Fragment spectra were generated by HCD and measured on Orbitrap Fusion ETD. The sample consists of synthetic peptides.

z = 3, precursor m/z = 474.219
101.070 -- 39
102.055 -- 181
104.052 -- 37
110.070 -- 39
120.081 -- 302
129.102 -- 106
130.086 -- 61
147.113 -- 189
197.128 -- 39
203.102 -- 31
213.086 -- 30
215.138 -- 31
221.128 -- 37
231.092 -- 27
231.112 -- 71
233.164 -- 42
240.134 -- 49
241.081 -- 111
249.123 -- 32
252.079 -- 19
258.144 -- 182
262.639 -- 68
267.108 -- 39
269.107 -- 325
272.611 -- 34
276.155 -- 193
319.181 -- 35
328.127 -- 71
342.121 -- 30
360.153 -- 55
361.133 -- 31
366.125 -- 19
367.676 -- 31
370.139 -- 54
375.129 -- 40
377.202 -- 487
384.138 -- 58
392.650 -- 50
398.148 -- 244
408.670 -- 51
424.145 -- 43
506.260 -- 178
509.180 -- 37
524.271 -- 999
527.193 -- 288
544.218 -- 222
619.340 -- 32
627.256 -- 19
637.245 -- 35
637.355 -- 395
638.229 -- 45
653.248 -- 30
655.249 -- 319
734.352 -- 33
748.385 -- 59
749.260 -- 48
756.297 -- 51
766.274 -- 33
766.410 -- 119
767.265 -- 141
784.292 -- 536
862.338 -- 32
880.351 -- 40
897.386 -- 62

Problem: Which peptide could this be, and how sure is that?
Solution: MHEEQELFTEK [99%]

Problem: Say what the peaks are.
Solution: 101.070 imm Q; 102.055 imm E; 104.052 imm M; 110.070 imm H; 120.081 imm F; 129.102 y1-18; 130.086 y1-17; 147.113 y1; 221.128 FT-28 internal; 231.112 FT-18 internal; 249.123 FT internal; 258.144 y2-18; 262.639 y4^2+; 267.108 HE internal; 269.107 b2; 276.155 y2; 319.181 y5^2+; 328.127 b5^2+; 377.202 y3; 384.138 b6-17^2+; 392.650 b6^2+; 398.148 b3; 506.260 y4-18; 509.180 b4-18; 524.271 y4; 527.193 b4; 619.340 y5-18; 627.256 a5; 637.245 b5-18; 637.355 y5; 638.229 b5-17; 655.249 b5; 748.385 y6-18; 756.297 a6; 766.274 b6-18; 767.265 b6-17; 784.292 b6; 880.351 b7-17

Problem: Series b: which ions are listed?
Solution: b2, b3, b4, b5 and b6.